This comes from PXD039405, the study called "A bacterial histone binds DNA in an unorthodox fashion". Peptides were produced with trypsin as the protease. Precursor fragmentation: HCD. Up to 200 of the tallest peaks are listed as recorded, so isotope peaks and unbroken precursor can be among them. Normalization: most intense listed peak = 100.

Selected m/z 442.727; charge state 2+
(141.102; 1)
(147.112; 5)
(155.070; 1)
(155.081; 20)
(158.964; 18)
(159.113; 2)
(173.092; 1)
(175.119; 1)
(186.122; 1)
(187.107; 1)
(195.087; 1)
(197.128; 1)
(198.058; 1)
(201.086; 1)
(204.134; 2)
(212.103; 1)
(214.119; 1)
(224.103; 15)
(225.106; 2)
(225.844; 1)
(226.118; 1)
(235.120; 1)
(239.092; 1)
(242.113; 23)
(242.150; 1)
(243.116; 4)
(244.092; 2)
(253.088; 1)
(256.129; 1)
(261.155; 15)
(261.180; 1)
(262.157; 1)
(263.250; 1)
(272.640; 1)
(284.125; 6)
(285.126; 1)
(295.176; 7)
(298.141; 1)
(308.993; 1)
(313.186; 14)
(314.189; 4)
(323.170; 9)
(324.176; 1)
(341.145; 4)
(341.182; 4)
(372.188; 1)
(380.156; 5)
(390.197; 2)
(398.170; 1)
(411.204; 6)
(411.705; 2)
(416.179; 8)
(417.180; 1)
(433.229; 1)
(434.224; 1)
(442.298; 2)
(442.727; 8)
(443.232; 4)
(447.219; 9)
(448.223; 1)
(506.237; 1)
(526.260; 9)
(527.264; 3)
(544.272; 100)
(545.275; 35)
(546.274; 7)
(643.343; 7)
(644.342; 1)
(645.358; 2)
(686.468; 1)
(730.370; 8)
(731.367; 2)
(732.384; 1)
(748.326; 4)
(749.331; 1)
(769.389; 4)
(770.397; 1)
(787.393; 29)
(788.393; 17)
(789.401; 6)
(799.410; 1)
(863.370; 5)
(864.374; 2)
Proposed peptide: PGSVPGEGGK - 99%
Mods: none
Elemental formula: C37H61N11O14
Theoretical neutral mass: 883.4399 Da
Matched intensity: 81%
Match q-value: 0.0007
Source protein: Uncharacterized protein (B9G79_08850, A0A1Z3NDB6)
Species: Bdellovibrio bacteriovorus
Observed mass: 883.439 Da
Residues whose order the peaks leave open: none
Fragment annotation:
147.112 y(1)
155.081 b(2)
186.122 y(2)-H2O
187.107 y(2)-NH3
197.128 VP internal
204.134 y(2)
214.119 a(3)
224.103 b(3)-H2O
225.106 b(3)-H2O M+1
242.113 b(3)
243.116 b(3) M+1
244.092 GEG internal
261.155 y(3)
262.157 y(3) M+1
272.640 y(6)++
284.125 PGE internal
285.126 PGE internal M+1
313.186 a(4)
314.189 a(4) M+1
323.170 b(4)-H2O
324.176 b(4)-H2O M+1
341.145 PGEG internal
341.182 b(4)
372.188 y(4)-H2O
390.197 y(4)
442.727 precursor++
443.232 precursor++ M+1
447.219 y(5)
448.223 y(5) M+1
526.260 y(6)-H2O
527.264 y(6)-H2O M+1
544.272 y(6)
545.275 y(6) M+1
546.274 y(6) M+2
643.343 y(7)
644.342 y(7) M+1
730.370 y(8)
731.367 y(8) M+1
769.389 y(9)-H2O
770.397 y(9)-H2O M+1
787.393 y(9)
788.393 y(9) M+1
789.401 y(9) M+2